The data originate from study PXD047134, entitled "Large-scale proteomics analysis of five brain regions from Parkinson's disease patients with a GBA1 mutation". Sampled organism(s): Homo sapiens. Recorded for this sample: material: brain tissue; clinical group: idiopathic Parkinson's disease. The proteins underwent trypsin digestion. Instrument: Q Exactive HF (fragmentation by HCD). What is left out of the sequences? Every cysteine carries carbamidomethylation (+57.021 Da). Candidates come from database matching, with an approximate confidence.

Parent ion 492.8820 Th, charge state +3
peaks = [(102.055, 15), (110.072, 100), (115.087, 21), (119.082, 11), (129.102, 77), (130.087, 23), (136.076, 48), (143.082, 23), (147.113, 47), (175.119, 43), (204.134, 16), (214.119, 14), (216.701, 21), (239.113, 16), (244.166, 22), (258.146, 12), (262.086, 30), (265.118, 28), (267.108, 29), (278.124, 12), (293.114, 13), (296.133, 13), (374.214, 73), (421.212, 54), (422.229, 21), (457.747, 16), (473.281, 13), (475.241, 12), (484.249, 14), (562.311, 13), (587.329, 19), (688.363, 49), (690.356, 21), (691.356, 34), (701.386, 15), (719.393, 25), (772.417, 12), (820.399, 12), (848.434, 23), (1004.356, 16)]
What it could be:
1. GDRDESDDGGVAQR (90%)
Elemental formula: C55H89N21O27
Mass error: +0.3 ppm
Bonds covered: 4 of 13
Taxon: Homo sapiens
Peak identities: {"immonium E": 102.055, "y1": 175.119, "y3": 374.214, "y4": 473.281, "y6": 587.329, "b10": 1004.356}